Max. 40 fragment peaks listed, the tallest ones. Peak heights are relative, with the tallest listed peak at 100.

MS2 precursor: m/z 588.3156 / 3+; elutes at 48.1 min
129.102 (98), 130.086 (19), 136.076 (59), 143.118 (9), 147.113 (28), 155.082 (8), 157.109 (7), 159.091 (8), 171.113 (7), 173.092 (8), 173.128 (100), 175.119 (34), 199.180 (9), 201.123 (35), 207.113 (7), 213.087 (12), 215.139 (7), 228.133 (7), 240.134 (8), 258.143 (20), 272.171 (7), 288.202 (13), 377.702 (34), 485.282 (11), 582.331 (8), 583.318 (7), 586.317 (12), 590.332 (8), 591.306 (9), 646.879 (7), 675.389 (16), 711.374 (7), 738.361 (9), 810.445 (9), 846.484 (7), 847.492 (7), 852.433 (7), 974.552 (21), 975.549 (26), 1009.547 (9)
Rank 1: RRPQTDQAVEFFIR, 99%
Mods: none | Formula: C78H123N25O22 | Calculated mass: 1761.9275 Da | Precursor error: -1.4 ppm | Matched intensity: 19% | Bond coverage: 7 of 13 | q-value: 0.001 | From protein: Stromal membrane-associated protein 1 (SMAP1, Q8IYB5) | Protein positions: 107-120 | Protein's organism: Homo sapiens | Neutral mass: 1761.925 Da
Peak identities:
m/z 157.109: b2^2
m/z 175.119: y1
m/z 288.202: y2
m/z 377.702: b6^2
m/z 582.331: y4
m/z 591.306: b10^2
m/z 711.374: y5
m/z 738.361: b12^2
m/z 810.445: y6
m/z 1009.547: y8

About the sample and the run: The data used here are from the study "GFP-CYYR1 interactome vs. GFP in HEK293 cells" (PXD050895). Origin (species): Homo sapiens. Experimental condition: strain: HEK293; material: cell lysate; extract: GFP-Trap affinity pull-down. Proteolysis was carried out with trypsin. Measured on Q Exactive HF-X (HCD).